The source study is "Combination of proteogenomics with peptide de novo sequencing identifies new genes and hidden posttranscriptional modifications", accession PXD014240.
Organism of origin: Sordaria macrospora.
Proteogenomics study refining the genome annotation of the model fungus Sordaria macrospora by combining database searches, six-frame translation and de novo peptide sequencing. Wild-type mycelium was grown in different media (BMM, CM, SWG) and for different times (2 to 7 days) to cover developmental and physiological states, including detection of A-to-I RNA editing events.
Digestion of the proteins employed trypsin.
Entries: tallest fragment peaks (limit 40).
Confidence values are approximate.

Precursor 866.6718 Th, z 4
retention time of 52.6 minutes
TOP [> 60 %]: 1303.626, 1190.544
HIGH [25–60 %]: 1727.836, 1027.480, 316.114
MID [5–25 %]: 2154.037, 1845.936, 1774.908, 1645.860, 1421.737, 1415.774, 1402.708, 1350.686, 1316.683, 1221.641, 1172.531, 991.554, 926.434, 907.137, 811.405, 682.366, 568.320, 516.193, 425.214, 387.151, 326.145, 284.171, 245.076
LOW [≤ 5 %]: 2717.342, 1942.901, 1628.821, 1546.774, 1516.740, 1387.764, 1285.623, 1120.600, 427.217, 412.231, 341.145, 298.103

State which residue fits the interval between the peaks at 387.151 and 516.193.
Difference 129.042, in line with glutamate (E) (residue mass 129.043).

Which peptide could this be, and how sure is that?
ADEAETEPLRPTPITDPNNVIYTDENGVQHK (confidence 99%)

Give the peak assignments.
int(DE) 245.076 | y2+ 284.171 | b3-H2O+ 298.103 | b3+ 316.114 | int(PNN) 326.145 | b4+ 387.151 | y3+ 412.231 | int(PNNV) 425.214 | int(PITD) 427.217 | b5+ 516.193 | y5+ 568.320 | y6+ 682.366 | y7+ 811.405 | y8+ 926.434 | y9+ 1027.480 | y10-H2O+ 1172.531 | y10+ 1190.544 | y11-H2O+ 1285.623 | y11+ 1303.626 | y24-H2O++ 1350.686 | y12+ 1402.708 | y13+ 1516.740 | y15+ 1727.836 | y19+ 2154.037

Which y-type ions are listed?
y2, y3, y5, y6, y7, y8, y9, y10, y11, y12, y13, y15 and y19.

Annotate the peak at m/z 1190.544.
Ion y10+ is the peak at m/z 1190.544: the last 10 residues (YTDENGVQHK), charge 1+.

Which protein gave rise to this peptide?
Uncharacterized protein (SMACR_10001, A0A8S8ZEX0), residues 20 to 50; number of other genes with the same peptide: 1.

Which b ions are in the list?
b3, b4 and b5.